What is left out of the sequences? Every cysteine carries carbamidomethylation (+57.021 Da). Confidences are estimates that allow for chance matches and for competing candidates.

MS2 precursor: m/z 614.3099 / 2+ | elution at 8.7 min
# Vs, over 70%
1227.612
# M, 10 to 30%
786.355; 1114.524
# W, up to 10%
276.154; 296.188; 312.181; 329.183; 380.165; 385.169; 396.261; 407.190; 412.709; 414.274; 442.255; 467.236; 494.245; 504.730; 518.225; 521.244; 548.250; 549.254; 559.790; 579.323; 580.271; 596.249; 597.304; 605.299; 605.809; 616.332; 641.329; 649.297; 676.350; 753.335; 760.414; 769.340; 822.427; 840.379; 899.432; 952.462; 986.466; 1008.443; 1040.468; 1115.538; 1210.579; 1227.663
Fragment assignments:
276.154  y2 +EK
407.190  y3 +M
649.297  y5 +NQ
786.355  y6 +H
899.432  y7 +L
986.466  y8 +S
1114.524  y10 +GA
329.183  b4
442.255  b5 +L
579.323  b6 +H
952.462  b9 +NQM
518.225  y4-NH3
769.340  y6-NH3
385.169  y6-NH3++
1040.468  y9-NH3
549.254  y10-NH3++
676.350  b7-NH3
414.274  a5
605.299  precursor-H2O++
1227.612  precursor
380.165  int. HNQ
605.809  precursor-H2O++ M+1
1115.538  y10 M+1
Candidate peptides:
  LGASLHNQMEK [very strong]
Modified residues: none | Precursor error: -2.0 ppm | Share of listed intensity explained: 81% | Bonds covered: 7 of 10 | Source protein: Nuclear protein STH1/NPS1 (STH1, P32597) | Residues: 354-364 | Precursor neutral mass: 1226.605 Da | Order not fixed by the main ion series: G2-A3, N7-Q8, E10-K11

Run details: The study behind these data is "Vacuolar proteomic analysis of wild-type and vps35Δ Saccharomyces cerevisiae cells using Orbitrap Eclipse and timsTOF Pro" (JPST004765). The sample is from Saccharomyces cerevisiae. Recorded for this sample: strain: BY4741; material: isolated vacuoles; genotype: vps35 deletion; time: stationary phase. For digestion, trypsin was used.